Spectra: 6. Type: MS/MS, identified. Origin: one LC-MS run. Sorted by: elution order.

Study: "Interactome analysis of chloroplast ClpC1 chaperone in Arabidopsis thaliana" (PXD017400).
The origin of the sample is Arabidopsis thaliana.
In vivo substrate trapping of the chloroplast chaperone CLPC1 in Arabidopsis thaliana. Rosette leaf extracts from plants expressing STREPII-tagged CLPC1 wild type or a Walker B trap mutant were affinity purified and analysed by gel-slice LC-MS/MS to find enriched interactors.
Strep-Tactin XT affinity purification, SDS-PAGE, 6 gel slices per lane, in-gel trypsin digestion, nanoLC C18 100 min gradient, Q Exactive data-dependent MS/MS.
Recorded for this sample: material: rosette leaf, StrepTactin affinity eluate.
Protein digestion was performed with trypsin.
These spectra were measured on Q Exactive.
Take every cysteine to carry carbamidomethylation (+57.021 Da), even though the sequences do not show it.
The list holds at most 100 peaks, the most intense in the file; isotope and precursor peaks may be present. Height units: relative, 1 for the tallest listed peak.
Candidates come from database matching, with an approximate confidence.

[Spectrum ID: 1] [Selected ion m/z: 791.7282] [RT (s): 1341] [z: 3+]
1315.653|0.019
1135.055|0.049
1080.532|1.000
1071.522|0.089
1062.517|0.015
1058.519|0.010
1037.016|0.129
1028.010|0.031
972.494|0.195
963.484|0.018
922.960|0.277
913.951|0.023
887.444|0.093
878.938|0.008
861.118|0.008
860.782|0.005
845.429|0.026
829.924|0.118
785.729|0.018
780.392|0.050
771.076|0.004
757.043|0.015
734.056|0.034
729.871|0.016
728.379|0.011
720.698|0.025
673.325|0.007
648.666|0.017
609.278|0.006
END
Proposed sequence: NVSEVADVTLKQEDEQQERR, 90%
Formula: C96H161N31O39 | Cleavages seen: 11 of 19
Explained peaks: y18^2+ 1080.532; y15^2+ 922.960; y16^2+ 972.494; y17^2+ 1037.016; y13^2+ 829.924; y14^2+ 887.444; y18-H2O^2+ 1071.522; y12^2+ 780.392; y17-H2O^2+ 1028.010; y6 845.429; y15-H2O^2+ 913.951; precursor-H2O^3+ 785.729; y16-H2O^2+ 963.484; y11^2+ 729.871; y10^2+ 673.325; y9^2+ 609.278

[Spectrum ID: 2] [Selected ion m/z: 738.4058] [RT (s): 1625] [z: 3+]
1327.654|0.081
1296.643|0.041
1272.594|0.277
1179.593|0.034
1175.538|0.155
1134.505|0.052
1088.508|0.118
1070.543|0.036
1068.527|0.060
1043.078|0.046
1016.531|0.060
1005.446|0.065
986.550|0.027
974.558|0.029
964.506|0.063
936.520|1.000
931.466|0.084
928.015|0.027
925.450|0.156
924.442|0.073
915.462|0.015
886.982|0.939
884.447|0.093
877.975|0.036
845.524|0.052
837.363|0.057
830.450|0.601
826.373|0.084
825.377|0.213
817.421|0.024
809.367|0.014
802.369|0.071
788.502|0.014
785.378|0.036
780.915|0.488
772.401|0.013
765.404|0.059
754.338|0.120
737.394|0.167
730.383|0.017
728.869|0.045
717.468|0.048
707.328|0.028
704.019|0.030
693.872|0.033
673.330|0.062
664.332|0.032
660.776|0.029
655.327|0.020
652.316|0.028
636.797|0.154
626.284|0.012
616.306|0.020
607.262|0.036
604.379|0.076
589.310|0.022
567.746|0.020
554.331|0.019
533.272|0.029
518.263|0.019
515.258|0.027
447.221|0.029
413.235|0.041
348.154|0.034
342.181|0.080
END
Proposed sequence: AGGGVVLVSSSIVRPVNSSQSGR, 90%
Formula: C92H161N31O32 | Cleavages seen: 7 of 22 | Protein match: HXXXD-type acyl-transferase family protein (At3g50270, A0A384L9F6)
Explained peaks: y18^2+ 936.520; y17^2+ 886.982; y16^2+ 830.450; y15^2+ 780.915; y9 931.466; b5 342.181; y21^2+ 1043.078; y14-NH3^2+ 728.869; y10-NH3 1070.543; y17-H2O^2+ 877.975; y13^2+ 693.872; y18-NH3^2+ 928.015; b7 554.331; y15-NH3^2+ 772.401

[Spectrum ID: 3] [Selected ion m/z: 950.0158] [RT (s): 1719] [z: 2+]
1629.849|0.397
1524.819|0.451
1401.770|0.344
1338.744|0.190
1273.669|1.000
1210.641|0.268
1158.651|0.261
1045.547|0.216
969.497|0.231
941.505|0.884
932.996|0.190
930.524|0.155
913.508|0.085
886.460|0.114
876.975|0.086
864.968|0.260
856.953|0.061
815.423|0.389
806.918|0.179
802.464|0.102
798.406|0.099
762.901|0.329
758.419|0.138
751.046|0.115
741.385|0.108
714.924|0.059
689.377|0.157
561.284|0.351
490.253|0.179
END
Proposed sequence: GLVNNKDLDQLKADVEK, 99%
Formula: C81H139N23O29 | Cleavages seen: 14 of 16
Explained peaks: y11 1273.669; precursor-NH3^2+ 941.505; b14 1524.819; y14 1629.849; y14^2+ 815.423; y5 561.284; y12 1401.770; b14^2+ 762.901; b11 1210.641; y10 1158.651; y15^2+ 864.968; b9 969.497; y9 1045.547; b12 1338.744; y14-NH3^2+ 806.918; y4 490.253; y6 689.377; y8 930.524; y13^2+ 758.419; b7 741.385; y7 802.464; b16^2+ 876.975; y8-NH3 913.508

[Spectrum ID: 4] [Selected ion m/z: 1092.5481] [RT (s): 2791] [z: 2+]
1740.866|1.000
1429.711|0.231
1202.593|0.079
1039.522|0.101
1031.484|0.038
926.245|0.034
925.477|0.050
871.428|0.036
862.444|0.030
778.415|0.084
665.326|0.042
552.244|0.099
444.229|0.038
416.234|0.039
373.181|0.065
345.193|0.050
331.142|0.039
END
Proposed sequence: AMGIAPDVNLYNFLISTCGK, 90%
Formula: C97H154N24O29S2 | Cleavages seen: 8 of 19
Explained peaks: y15 1740.866; y12 1429.711; y9 1039.522; y5 552.244; y7 778.415; y10 1202.593; y8 925.477; y6 665.326; a5 416.234; b5 444.229

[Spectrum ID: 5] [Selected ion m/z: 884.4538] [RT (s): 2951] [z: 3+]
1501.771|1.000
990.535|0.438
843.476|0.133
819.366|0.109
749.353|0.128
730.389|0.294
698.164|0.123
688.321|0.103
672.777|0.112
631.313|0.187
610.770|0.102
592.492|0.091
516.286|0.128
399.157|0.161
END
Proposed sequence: SMSYADGLVLIPADDLFLVDNVQR, 90%
Formula: C118H187N29O38S | Cleavages seen: 6 of 23
Explained peaks: y13 1501.771; y8 990.535; y6 730.389; y5 631.313; y7 843.476; y4 516.286

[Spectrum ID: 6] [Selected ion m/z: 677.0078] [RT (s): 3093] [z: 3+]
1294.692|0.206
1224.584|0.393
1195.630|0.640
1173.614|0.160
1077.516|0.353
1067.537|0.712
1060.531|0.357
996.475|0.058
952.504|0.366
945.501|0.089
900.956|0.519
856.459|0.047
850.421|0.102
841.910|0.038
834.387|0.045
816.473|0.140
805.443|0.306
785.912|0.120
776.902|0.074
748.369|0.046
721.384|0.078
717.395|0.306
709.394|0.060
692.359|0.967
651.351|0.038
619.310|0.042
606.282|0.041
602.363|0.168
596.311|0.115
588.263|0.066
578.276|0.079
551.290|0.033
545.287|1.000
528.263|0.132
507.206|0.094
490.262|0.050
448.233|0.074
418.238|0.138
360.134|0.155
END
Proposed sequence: DLTEEFVKDFIFPCLR, 99%
Formula: C94H141N21O27S | Cleavages seen: 12 of 15
Explained peaks: y4 545.287; y5 692.359; y8 1067.537; y9 1195.630; y14^2+ 900.956; b10 1224.584; y7 952.504; b9 1077.516; y6 805.443; y10 1294.692; y4-NH3 528.263; y12^2+ 785.912; y13^2+ 850.421; internal TEEF 507.206; y11^2+ 721.384; y12-H2O^2+ 776.902; y3 448.233; b5 588.263; b7 834.387; y13-NH3^2+ 841.910
Another precursor seems to contribute: ENAPAIIFIDEVDAIATAR [z=3] - y4 418.238; y6 602.363; y7 717.395; b8 856.459; y9 945.501; y10 1060.531; y11 1173.614